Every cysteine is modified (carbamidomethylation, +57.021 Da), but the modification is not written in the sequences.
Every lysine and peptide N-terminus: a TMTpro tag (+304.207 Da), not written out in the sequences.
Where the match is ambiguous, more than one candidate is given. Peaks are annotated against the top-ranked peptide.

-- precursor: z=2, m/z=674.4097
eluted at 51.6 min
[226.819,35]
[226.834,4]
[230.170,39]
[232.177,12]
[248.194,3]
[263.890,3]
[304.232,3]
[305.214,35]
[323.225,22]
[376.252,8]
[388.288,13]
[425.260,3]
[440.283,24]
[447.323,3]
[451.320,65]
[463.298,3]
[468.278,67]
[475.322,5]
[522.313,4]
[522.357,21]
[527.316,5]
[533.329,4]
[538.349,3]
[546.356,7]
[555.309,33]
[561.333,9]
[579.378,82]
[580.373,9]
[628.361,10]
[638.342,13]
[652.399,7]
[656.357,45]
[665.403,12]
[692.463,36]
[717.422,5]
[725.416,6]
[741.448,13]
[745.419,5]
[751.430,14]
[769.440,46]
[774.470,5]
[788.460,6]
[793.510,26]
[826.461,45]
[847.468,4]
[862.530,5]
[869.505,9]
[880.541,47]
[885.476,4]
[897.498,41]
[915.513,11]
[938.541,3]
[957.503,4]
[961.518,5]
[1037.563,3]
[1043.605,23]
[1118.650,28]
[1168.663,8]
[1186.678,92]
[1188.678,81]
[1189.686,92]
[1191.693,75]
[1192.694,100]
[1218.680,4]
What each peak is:
451.320 → y1
522.357 → y2
579.378 → y3
692.463 → y4
793.510 → y5
880.541 → y6
468.278 → b1
555.309 → b2
656.357 → b3
769.440 → b4
826.461 → b5
897.498 → b6
862.530 → y6-18
638.342 → b3-18
751.430 → b4-18
440.283 → a1
527.316 → a2
628.361 → a3
741.448 → a4
869.505 → a6
665.403 → parent-18^2+
305.214 → intact tag
Proposed peptides: {"YSTLGAK": "99%"}
Modified residues: only the fixed ones; Calculated mass: 1346.8055 Da; Mass error: -0.5 ppm; Share of listed intensity explained: 48%; Bonds covered: 6 of 6; Protein: Putative glycosyl transferase (Bd1739, Q6MM99); Residues: 209-215; Order taken from the database: none

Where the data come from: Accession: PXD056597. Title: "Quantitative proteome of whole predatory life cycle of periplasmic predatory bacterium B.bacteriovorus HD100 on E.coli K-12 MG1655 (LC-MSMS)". Sample organism: Bdellovibrio bacteriovorus HD100. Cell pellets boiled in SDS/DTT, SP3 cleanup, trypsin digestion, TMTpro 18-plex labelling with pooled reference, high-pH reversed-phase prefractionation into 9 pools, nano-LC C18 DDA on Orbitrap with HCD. Sample details: strain: HD100 and K-12 MG1655; material: cell pellet; genotype: wild type; medium: Ca/HEPES buffer. The enzyme used for digestion was trypsin. Analysis was carried out on Orbitrap Fusion Lumos.